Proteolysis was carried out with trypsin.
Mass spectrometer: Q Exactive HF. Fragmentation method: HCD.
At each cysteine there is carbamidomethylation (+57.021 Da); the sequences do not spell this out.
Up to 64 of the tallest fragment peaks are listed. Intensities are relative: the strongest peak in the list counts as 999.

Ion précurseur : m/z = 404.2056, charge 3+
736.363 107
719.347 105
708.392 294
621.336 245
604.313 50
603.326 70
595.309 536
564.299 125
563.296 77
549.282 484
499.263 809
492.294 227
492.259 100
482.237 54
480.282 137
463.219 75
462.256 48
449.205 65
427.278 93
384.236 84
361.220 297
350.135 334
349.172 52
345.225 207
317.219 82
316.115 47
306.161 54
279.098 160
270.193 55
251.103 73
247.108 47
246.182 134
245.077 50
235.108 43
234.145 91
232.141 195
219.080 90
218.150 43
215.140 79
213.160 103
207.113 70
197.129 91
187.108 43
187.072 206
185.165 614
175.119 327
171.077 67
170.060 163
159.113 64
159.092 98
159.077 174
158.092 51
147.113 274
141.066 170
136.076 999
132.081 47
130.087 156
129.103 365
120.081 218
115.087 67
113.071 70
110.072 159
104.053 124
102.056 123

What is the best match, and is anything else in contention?
RLNDYGMSVR (confidence 99%)

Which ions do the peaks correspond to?
ion	m/z
imm(M)	104.053
imm(Y)	136.076
y1-NH3+	158.092
y1+	175.119
b2+	270.193
y3+	361.220
b3+	384.236
b4-NH3+	482.237
y4+	492.259
b4+	499.263
y5+	549.282
b6+	719.347

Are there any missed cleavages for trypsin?
The count is 1, after R1.